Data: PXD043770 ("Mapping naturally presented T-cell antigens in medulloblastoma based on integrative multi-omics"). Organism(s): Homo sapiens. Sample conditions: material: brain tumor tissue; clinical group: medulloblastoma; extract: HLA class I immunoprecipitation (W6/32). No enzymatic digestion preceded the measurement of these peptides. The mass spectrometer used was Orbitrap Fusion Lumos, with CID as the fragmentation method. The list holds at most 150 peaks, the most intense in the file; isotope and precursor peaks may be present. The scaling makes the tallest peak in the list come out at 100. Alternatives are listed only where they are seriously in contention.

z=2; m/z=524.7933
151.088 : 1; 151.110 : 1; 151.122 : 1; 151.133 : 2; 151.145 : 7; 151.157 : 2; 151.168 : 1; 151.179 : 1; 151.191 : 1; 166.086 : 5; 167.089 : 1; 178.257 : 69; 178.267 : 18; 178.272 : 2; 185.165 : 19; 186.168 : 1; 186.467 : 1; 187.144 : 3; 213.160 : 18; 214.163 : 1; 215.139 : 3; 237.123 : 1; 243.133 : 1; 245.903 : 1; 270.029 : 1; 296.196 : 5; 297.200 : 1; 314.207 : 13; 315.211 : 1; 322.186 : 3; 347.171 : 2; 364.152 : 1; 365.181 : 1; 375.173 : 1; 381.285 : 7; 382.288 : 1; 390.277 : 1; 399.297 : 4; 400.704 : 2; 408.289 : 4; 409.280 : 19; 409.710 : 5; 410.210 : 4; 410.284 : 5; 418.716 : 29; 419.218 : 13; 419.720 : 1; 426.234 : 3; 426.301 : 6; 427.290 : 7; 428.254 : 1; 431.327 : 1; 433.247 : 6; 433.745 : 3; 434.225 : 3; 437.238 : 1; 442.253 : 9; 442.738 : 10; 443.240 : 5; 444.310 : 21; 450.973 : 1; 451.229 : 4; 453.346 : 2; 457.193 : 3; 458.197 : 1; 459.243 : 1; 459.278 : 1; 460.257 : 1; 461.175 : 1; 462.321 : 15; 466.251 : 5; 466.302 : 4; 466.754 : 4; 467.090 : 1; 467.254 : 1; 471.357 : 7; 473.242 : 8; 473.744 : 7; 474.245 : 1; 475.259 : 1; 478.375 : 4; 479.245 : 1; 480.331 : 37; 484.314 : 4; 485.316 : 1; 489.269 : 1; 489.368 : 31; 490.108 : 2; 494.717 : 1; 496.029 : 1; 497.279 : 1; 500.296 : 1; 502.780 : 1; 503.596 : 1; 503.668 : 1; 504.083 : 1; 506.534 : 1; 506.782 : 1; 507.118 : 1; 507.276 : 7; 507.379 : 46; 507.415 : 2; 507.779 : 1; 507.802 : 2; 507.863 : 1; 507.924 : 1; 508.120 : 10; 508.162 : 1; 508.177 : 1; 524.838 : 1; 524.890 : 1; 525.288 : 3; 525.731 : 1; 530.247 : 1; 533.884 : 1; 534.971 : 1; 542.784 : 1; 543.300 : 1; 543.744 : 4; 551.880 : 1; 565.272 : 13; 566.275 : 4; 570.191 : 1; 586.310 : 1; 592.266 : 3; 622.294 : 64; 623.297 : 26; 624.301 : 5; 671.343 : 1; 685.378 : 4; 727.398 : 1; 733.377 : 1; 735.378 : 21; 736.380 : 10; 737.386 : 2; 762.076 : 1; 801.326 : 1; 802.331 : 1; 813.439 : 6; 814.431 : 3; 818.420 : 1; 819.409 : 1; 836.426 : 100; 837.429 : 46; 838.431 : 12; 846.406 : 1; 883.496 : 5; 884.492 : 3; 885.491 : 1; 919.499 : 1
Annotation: y1+ +F = 166.086; y2+ +R = 322.186; y3+ +E = 451.229; y4+ +N = 565.272; y5+ +G = 622.294; y6+ +I = 735.378; y7+ +T = 836.426; y7++ = 418.716; y8++ +I = 475.259; b2+ +VI = 213.160; b3+ +T = 314.207; b4+ +I = 427.290; b5+ +G = 484.314; b7+ +NE = 727.398; b8+ +R = 883.496; b8++ = 442.253; y7-H2O+ = 818.420; y7-H2O++ = 409.710; y8-H2O++ = 466.251; b3-H2O+ = 296.196; b4-H2O+ = 409.280; b5-H2O+ = 466.302; b8-H2O++ = 433.247; a2+ = 185.165; a4+ = 399.297; IT-CO internal = 187.144; IT internal = 215.139; y1+ isotope = 167.089; a2+ isotope = 186.168; b2+ isotope = 214.163; b3-H2O+ isotope = 297.200; b3+ isotope = 315.211; y7-H2O++ isotope = 410.210; b4-H2O+ isotope = 410.284; y7++ isotope = 419.218; y7++ 2nd isotope = 419.720; b8-H2O++ isotope = 433.745; y8-H2O++ isotope = 466.754; y8-H2O++ 2nd isotope = 467.254; b5+ isotope = 485.316; y4+ isotope = 566.275; y5+ isotope = 623.297; y5+ 2nd isotope = 624.301; y6+ isotope = 736.380; y6+ 2nd isotope = 737.386; y7+ isotope = 837.429; y7+ 2nd isotope = 838.431; b8+ isotope = 884.492; b8+ 2nd isotope = 885.491
Best hit: VITIGNERF (firm)
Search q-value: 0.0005
Neutral mass: 1047.572 Da
Order not shown by the fragments: none